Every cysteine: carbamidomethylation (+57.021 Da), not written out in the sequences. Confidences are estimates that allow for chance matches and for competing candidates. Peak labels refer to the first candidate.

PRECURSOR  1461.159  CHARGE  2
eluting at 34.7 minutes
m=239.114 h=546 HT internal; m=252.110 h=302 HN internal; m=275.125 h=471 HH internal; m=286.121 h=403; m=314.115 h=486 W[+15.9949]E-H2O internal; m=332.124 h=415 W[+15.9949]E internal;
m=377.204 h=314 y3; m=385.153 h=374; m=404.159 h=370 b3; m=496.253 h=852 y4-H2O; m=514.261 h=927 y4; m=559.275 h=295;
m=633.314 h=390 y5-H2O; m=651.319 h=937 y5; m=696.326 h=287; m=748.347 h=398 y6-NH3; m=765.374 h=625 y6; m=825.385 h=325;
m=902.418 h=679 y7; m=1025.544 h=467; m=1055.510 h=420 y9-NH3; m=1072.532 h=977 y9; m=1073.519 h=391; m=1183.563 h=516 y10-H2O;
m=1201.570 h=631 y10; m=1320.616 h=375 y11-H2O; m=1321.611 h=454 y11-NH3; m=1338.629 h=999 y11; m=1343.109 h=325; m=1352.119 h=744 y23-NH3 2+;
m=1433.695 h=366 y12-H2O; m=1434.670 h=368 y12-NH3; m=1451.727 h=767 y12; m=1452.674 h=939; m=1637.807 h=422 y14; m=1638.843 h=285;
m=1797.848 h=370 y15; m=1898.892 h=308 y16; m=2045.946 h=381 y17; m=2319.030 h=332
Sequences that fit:
- SNW[+15.9949]EAGNTFTCSVLHEGLHNHHTEK | 70%
Precursor neutral mass: 2920.303 Da

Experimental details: Proteins were proteolysed with trypsin. Instrument used: Q Exactive. Fragmentation used: HCD.